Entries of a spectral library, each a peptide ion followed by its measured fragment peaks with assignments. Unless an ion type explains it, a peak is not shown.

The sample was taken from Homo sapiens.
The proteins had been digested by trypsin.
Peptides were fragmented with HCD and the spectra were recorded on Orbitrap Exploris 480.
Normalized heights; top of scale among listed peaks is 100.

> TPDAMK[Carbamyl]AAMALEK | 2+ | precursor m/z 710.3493
129.102 21 y1-H2O+
130.086 26 y1-NH3+
147.112 29 y1+
171.112 56 a2+
199.106 26 b2+
213.087 30 int. PD
276.154 34 y2+
284.123 19 int. PDA
314.135 53 b3+
357.174 20 a4+
385.172 46 b4+
389.237 16 y3+
460.274 28 y4+
516.221 26 b5+
591.320 33 y5+
651.315 38 y12-NH3++
659.828 28 y12++
662.347 79 y6+
701.338 18 prec-H2O++
701.843 74 prec-NH3++
733.387 100 y7+
904.484 43 y8+
960.415 20 b9+
1018.514 27 y9-NH3+
1035.527 42 y9+
1106.571 22 y10+
1221.587 19 y11+
Match probability: 90%